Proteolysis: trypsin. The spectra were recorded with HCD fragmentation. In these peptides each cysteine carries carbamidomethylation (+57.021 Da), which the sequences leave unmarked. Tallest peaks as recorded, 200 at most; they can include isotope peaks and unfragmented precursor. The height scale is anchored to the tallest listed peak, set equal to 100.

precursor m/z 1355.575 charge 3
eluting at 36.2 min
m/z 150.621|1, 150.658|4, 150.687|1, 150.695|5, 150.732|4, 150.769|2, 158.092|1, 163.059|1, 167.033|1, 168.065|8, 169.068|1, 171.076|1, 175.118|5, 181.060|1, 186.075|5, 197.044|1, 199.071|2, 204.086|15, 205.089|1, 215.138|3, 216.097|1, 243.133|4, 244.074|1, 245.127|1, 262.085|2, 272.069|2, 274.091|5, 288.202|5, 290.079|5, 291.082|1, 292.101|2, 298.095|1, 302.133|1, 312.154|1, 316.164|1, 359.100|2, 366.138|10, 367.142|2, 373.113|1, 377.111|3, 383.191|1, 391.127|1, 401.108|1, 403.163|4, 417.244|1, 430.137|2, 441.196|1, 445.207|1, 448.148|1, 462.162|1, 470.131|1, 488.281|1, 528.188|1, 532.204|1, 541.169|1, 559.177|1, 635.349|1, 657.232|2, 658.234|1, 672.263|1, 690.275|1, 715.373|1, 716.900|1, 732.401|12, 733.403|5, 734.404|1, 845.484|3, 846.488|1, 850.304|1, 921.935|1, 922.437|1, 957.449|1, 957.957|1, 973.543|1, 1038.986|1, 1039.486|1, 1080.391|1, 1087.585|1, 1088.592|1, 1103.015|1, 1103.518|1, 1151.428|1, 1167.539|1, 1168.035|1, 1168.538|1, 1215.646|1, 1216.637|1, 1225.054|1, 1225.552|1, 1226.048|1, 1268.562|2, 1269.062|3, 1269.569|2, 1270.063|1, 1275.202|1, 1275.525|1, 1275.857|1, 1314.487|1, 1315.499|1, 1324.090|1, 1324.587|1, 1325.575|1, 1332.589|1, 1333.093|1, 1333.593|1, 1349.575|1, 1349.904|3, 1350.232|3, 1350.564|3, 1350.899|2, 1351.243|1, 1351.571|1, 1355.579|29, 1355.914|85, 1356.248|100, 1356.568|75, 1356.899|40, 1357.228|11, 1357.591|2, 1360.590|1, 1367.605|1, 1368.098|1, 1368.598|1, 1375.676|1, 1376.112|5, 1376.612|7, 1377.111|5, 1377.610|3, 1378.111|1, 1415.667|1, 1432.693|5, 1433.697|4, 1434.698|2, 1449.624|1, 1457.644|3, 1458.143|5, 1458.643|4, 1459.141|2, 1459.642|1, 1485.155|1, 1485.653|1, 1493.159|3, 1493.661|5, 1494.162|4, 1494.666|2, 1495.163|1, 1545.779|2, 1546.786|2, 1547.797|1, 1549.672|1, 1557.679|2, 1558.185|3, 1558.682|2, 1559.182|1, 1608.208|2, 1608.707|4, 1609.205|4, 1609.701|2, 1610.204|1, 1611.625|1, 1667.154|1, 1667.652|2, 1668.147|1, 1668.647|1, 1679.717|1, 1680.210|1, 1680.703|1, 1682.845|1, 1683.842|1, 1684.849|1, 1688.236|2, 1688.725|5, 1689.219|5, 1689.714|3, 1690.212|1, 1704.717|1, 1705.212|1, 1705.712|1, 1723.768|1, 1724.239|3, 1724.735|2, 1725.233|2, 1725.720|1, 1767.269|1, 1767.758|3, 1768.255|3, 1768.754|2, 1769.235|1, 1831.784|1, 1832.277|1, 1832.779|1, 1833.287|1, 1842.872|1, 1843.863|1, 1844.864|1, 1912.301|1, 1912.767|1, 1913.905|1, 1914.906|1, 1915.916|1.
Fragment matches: 175.118 [y1+] | 288.202 [y2+] | 417.244 [y3+] | 488.281 [y4+] | 635.349 [y5+] | 732.401 [y6+] | 845.484 [y7+] | 973.543 [y8+] | 1087.585 [y9+] | 1215.646 [y10+] | 1375.676 [y11+] | 1432.693 [y12+] | 1545.779 [y13+] | 1682.845 [y14+] | 1842.872 [y15+] | 921.935 [y15++] | 1913.905 [y16+] | 957.449 [y16++] | 1038.986 [y17++] | 1103.015 [y18++] | 1167.539 [y19++] | 1225.054 [y20++] | 1268.562 [y21++] | 1332.589 [y22++] | 1376.112 [y23++] | 1457.644 [y24++] | 1493.159 [y25++] | 1557.679 [y26++] | 1608.208 [y27++] | 1767.269 [y30++] | 1831.784 [y31++] | 243.133 [b2+] | 403.163 [b3+] | 532.204 [b4+] | 690.275 [b6+] | 850.304 [b7+] | 1080.391 [b9+] | 1151.428 [b10+] | 1314.487 [b11+] | 1667.154 [b28++] | 158.092 [y1-NH3+] | 715.373 [y6-NH3+] | 1415.667 [y12-NH3+] | 1324.090 [y22-NH3++] | 1367.605 [y23-NH3++] | 1679.717 [y28-NH3++] | 672.263 [b6-H2O+] | 215.138 [a2+] | 1349.575 [p-H2O+++] | 1349.904 [p-NH3+++] | 1355.579 [p+++] | 216.097 [int(SQ)] | 244.074 [int(CT-H2O)] | 245.127 [int(PF)] | 262.085 [int(CT)] | 272.069 [int(EC-H2O)] | 290.079 [int(EC)] | 298.095 [int(CH)] | 302.133 [int(TEA)] | 316.164 [int(PFA)] | 359.100 [int(CES-H2O)] | 377.111 [int(CES)] | 391.127 [int(CTE)] | 445.207 [int(PFAE)] | 448.148 [int(CESA)] | 462.162 [int(ACTE)] | 291.082 [int(EC) 13C] | 733.403 [y6+ 13C] | 734.404 [y6+ 13C2] | 846.488 [y7+ 13C] | 922.437 [y15++ 13C] | 957.957 [y16++ 13C] | 1039.486 [y17++ 13C] | 1088.592 [y9+ 13C] | 1103.518 [y18++ 13C] | 1168.035 [y19++ 13C] | 1168.538 [y19++ 13C2] | 1225.552 [y20++ 13C] | 1226.048 [y20++ 13C2] | 1269.062 [y21++ 13C] | 1269.569 [y21++ 13C2] | 1270.063 [y21++ 13C3] | 1315.499 [b11+ 13C] | 1324.587 [y22-NH3++ 13C] | 1333.093 [y22++ 13C] | 1333.593 [y22++ 13C2] | 1350.232 [p-NH3+++ 13C] | 1350.564 [p-NH3+++ 13C2] | 1350.899 [p-NH3+++ 13C3] | 1355.914 [p+++ 13C] | 1356.248 [p+++ 13C2] | 1368.098 [y23-NH3++ 13C] | 1368.598 [y23-NH3++ 13C2] | 1376.612 [y23++ 13C] | 1377.111 [y23++ 13C2] | 1377.610 [y23++ 13C3] | 1433.697 [y12+ 13C] | 1434.698 [y12+ 13C2] | 1458.143 [y24++ 13C] | 1458.643 [y24++ 13C2] | 1459.141 [y24++ 13C3] | 1493.661 [y25++ 13C] | 1494.162 [y25++ 13C2] | 1494.666 [y25++ 13C3] | 1546.786 [y13+ 13C] | 1547.797 [y13+ 13C2] | 1558.185 [y26++ 13C] | 1558.682 [y26++ 13C2] | 1559.182 [y26++ 13C3] | 1608.707 [y27++ 13C] | 1609.205 [y27++ 13C2] | 1609.701 [y27++ 13C3] | 1667.652 [b28++ 13C] | 1668.147 [b28++ 13C2] | 1668.647 [b28++ 13C3] | 1680.210 [y28-NH3++ 13C] | 1680.703 [y28-NH3++ 13C2] | 1683.842 [y14+ 13C] | 1684.849 [y14+ 13C2] | 1767.758 [y30++ 13C] | 1768.255 [y30++ 13C2] | 1768.754 [y30++ 13C3] | 1832.277 [y31++ 13C] | 1832.779 [y31++ 13C2] | 1833.287 [y31++ 13C3] | 1843.863 [y15+ 13C] | 1844.864 [y15+ 13C2] | 1914.906 [y16+ 13C] | 1915.916 [y16+ 13C2]
Top candidate: LECESACTEAYSQSDEQYACHLGCQNQLPFAELR, 99%
Mods: only the fixed ones | Calculated monoisotopic mass: 4063.7081 Da | Intensity explained: 64% | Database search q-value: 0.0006 | Precursor neutral mass: 4063.703 Da | Order not fixed by the main ion series: L1-E2, S5-A6